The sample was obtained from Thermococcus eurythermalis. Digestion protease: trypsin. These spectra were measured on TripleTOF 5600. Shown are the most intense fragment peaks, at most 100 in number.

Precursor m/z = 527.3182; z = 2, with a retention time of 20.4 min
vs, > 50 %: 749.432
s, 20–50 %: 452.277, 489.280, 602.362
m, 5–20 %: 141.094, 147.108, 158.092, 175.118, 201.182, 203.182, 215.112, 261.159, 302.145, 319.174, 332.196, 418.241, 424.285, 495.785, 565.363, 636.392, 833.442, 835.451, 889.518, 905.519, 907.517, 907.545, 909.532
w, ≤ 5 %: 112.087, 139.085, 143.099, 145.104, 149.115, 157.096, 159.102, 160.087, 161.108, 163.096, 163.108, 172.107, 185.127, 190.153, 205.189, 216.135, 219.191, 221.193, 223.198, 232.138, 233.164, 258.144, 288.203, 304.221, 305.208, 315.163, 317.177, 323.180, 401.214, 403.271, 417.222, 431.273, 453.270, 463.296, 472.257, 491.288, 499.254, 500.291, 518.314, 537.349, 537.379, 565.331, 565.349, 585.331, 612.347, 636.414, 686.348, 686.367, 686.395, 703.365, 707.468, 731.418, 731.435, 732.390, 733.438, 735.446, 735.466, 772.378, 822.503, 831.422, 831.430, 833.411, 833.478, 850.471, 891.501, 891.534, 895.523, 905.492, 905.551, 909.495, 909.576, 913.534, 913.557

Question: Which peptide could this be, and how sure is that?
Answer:
1) [+304.2054]-FIAVSGR (confidence 99%)

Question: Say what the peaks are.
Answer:
602.362	y6
452.277	b1
489.280	y5
636.392	b3
175.118	y1
302.145	y3-NH3
418.241	y4
565.363	b2
319.174	y3
158.092	y1-NH3
424.285	a1
215.112	y2-NH3
735.466	b4
401.214	y4-NH3
112.087	Imm-R-NH3
232.138	y2
472.257	y5-NH3
518.314	prec-H2O^2
258.144	AVS internal
822.503	b5
537.379	a2
585.331	y6-NH3
315.163	AVSG internal

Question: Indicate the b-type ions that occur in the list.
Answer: b1, b2, b3, b4 and b5.

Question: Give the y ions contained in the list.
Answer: y1, y2, y3, y4, y5 and y6.

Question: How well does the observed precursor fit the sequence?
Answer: A theoretical m/z of 527.3215 puts the error at -6.3 ppm.